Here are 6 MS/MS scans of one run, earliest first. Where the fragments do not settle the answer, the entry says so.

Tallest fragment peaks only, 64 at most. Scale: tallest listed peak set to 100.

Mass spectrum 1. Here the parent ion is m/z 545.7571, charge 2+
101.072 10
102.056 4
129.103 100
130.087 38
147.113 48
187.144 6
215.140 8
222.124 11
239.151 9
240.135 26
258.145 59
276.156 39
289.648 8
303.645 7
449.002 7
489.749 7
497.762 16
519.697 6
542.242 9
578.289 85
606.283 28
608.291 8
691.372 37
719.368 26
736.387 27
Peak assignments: nothing assigned
Peptide call: no confident match

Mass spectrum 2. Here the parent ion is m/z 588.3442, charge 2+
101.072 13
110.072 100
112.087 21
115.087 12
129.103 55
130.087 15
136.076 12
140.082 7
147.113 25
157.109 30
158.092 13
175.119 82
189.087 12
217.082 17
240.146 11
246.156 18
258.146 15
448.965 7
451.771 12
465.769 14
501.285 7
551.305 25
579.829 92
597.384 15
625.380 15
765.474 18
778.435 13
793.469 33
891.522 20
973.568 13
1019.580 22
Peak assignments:
175.119 → y1
246.156 → y2
551.305 → y5
778.435 → y7
891.522 → y8
1019.580 → y9
625.380 → b5
793.469 → b7
465.769 → b8^2
501.285 → b9^2
157.109 → y1-H2O
158.092 → y1-NH3
597.384 → a5
765.474 → a7
579.829 → precursor-NH3^2
101.072 → imm. Q
110.072 → imm. H
112.087 → imm. R-NH3
Peptide call: RQLQVPAHAR - almost certain, 99%

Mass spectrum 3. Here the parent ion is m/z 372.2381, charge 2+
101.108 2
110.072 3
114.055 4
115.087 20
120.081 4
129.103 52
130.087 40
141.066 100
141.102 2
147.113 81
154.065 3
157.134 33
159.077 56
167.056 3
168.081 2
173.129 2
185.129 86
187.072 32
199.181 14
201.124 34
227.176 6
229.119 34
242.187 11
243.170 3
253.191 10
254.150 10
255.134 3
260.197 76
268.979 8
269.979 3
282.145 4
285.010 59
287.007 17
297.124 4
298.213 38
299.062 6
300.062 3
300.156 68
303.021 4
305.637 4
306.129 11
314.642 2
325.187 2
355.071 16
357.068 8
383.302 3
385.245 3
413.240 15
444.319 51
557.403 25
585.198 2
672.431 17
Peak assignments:
147.113 → y1
260.197 → y2
444.319 → y4
557.403 → y5
672.431 → y6
187.072 → b2
300.156 → b3
129.103 → y1-H2O
130.087 → y1-NH3
242.187 → y2-H2O
243.170 → y2-NH3
282.145 → b3-H2O
159.077 → a2
157.134 → int(IA-CO)
185.129 → int(IA)
199.181 → int(LL-CO)
201.124 → int(DI-CO)
227.176 → int(LL)
229.119 → int(DI)
298.213 → int(IAL)
413.240 → int(DIAL)
101.108 → imm. K
Peptide call: ADIALLK - more likely than not, 75%

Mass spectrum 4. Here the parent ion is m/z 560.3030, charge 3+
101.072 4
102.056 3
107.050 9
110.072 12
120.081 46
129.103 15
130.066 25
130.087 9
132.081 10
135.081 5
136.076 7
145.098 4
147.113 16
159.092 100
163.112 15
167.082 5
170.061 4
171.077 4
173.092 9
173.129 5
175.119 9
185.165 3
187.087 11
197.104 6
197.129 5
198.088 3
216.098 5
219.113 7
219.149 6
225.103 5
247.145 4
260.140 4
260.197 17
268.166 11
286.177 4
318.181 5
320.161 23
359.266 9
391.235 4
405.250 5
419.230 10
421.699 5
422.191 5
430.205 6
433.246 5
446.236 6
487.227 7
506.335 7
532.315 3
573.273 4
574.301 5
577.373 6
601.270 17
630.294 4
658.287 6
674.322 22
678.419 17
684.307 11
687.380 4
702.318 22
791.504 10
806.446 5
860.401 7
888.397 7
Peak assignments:
147.113 → y1
260.197 → y2
359.266 → y3
506.335 → y4
577.373 → y5
678.419 → y6
791.504 → y7
430.205 → b4
487.227 → b5
601.270 → b6
702.318 → b7
888.397 → b8
129.103 → y1-H2O
130.087 → y1-NH3
197.104 → b2-NH3
684.307 → b7-H2O
573.273 → a6
674.322 → a7
860.401 → a8
145.098 → int(TA-CO)
173.092 → int(TA)
198.088 → int(NT-H2O)
216.098 → int(NT)
219.113 → int(AF)
219.149 → int(FV-CO)
247.145 → int(FV)
268.166 → int(LTA-H2O)
286.177 → int(LTA)
318.181 → int(AFV)
320.161 → int(TAF)
419.230 → int(TAFV)
433.246 → int(LTAF)
102.056 → imm. E
120.081 → imm. F
159.092 → imm. W
Peptide call: GRSEGNTWLTAFVLK - almost certain, 99%

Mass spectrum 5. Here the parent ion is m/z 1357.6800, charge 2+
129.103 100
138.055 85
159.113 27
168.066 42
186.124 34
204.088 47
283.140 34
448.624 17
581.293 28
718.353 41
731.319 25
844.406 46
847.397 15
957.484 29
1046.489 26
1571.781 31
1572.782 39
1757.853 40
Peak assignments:
581.293 → y5
718.353 → y6
847.397 → y7
1046.489 → y9
1571.781 → y14
1757.853 → y15
731.319 → b7
844.406 → b8
957.484 → b9
129.103 → y1-H2O
159.113 → a2
186.124 → int(GK)
1572.782 → y14 13C
Peptide call: SVDGKEDLIWGLLNQAQEHFGTEK - highly likely, 90%

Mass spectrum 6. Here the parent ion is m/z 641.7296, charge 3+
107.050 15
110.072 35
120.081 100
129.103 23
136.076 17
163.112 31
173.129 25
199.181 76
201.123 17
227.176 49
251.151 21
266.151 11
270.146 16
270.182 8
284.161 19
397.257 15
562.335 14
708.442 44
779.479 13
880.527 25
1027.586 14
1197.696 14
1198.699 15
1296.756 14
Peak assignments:
397.257 → y3
708.442 → y6
779.479 → y7
880.527 → y8
1027.586 → y9
1197.696 → y11
227.176 → b2
129.103 → y1-H2O
562.335 → y10-NH3^2
199.181 → a2
173.129 → int(LS-CO)
201.123 → int(LS)
251.151 → int(LH)
270.146 → int(TAP)
270.182 → int(VGL)
110.072 → imm. H
120.081 → imm. F
1198.699 → y11 13C
Peptide call: LLLSTVVGLFTAPTLHLK - highly likely, 90%

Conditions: The origin of the sample is Equus caballus. Synovial fluid from horses with varying osteoarthritis severity was analysed by label-free proteomics, both native and after ProteoMiner depletion. The study aims to find protein markers that stratify osteoarthritis severity. Digestion: trypsin. The mass spectrometer was Q Exactive.